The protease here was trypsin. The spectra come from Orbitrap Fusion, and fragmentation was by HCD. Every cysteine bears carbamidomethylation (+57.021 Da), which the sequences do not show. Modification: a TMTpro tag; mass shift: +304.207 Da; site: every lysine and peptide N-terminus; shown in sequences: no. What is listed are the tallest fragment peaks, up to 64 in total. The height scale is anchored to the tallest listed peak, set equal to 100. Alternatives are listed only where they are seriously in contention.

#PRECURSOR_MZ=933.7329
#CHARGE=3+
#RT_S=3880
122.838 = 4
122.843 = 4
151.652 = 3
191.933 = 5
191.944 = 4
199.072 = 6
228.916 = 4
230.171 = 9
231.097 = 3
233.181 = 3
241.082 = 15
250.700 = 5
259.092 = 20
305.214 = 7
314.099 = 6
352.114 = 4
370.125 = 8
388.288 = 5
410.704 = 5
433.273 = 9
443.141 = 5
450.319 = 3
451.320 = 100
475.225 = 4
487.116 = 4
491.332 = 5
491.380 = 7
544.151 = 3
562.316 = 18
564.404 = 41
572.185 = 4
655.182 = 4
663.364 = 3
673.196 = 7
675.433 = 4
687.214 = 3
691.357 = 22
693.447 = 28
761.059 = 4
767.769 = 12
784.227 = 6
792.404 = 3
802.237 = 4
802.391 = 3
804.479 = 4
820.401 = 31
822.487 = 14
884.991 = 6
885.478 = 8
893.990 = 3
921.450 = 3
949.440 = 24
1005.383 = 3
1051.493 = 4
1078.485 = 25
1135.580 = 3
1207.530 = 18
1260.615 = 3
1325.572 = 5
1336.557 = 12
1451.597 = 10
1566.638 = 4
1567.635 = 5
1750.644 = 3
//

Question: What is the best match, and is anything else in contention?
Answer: GAEEEEEEEDDDS(+79.97)EEEIK [0.99]

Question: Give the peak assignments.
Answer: y1 = 451.320, y2 = 564.404, y3 = 693.447, y4 = 822.487, b2 = 433.273, b3 = 562.316, b4 = 691.357, b5 = 820.401, b6 = 949.440, b7 = 1078.485, b8 = 1207.530, b10 = 1451.597, b11 = 1566.638, y3-H2O = 675.433, y4-H2O = 804.479, y7-H3PO4 = 1135.580, b5-H2O = 802.391, a4 = 663.364, a5 = 792.404, a6 = 921.450, internal EE-CO = 231.097, internal EE-H2O = 241.082, internal EE = 259.092, intact tag = 305.214, b11 iso1 = 1567.635

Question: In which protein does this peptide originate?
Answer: Dematin (Dmtn, Q9WV69), residues 214 to 231.

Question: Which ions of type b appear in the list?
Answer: b2, b3, b4, b5, b6, b7, b8, b10 and b11.

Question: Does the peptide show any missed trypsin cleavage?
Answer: No.